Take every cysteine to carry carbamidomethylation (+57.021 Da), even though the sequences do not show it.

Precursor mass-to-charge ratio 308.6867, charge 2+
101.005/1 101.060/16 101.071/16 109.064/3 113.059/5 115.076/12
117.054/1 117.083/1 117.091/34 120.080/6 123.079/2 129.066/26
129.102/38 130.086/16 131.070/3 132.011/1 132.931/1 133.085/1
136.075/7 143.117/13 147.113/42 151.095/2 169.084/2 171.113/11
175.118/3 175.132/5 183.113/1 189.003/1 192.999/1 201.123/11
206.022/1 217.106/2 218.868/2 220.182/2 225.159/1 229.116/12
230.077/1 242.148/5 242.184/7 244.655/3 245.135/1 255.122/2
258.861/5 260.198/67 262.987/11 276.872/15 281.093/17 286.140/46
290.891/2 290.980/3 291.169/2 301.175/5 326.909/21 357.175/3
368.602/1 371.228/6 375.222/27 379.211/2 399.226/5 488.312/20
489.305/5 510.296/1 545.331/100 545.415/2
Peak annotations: 375.222 = y4 | 488.312 = y5 +I | 545.331 = y6 +G | 129.066 = b2 +AG | 242.148 = b3 +I | 101.071 = a2 | 371.228 = GITV internal
Assignment: AGITVGV
Assignment confidence: 0.65
Alternative assignments: something else, probability 0.35
Observed mass: 615.359 Da

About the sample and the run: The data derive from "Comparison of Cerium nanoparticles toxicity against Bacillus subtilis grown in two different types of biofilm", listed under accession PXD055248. Biological source: Bacillus subtilis. Cell pellets lysed in urea/CTAB buffer, proteins embedded in photopolymerised polyacrylamide plugs, reduced, alkylated, in-gel trypsin digestion; nanoLC C18 (nanoACQUITY) coupled to Q Exactive Plus, positive mode, top-10 data-dependent HCD. Conditions of this sample: strain: NCIB3610. Proteins were cut into peptides with trypsin.